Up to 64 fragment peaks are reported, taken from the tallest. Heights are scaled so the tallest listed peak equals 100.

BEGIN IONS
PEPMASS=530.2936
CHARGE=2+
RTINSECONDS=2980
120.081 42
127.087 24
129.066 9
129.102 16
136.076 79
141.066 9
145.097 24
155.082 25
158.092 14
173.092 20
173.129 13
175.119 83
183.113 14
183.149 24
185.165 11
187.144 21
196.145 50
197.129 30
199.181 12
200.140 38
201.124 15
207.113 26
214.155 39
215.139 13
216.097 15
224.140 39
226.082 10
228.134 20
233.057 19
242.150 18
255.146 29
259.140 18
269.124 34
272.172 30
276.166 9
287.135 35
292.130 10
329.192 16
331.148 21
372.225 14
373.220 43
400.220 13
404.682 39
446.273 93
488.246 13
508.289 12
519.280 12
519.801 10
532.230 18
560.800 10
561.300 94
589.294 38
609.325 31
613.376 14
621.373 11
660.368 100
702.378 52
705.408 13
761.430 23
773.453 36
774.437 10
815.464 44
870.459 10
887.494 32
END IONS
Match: ATNLVDGLTR [near certain]
Elemental formula: C44H78N14O16 | Calculated mass: 1058.5720 Da | Explained intensity: 37% | Bonds covered: 7 of 9 | Organism: Salpingoeca rosetta
Annotated peaks: y6 = 660.37, y5 = 561.30, y4 = 446.27, y1 = 175.12, y7 = 773.45, b3 = 287.14, b3-H2O = 269.12, y8 = 887.49, b2-H2O = 155.08, a2 = 145.10, b2 = 173.09, a3 = 259.14, y1-NH3 = 158.09, y3-NH3 = 372.23, b4 = 400.22, y2 = 276.17
Further peaks fit a co-eluting peptide: QLILTDTPR, 2+, precursor 528.81. Ions: b2 = 242.15, y2 = 272.17, y3 = 373.22, y4 = 488.25, y5 = 589.29, y6 = 702.38, y7 = 815.46

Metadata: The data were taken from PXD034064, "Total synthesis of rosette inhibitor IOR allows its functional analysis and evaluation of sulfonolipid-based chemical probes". Proteins were subjected to digestion with trypsin.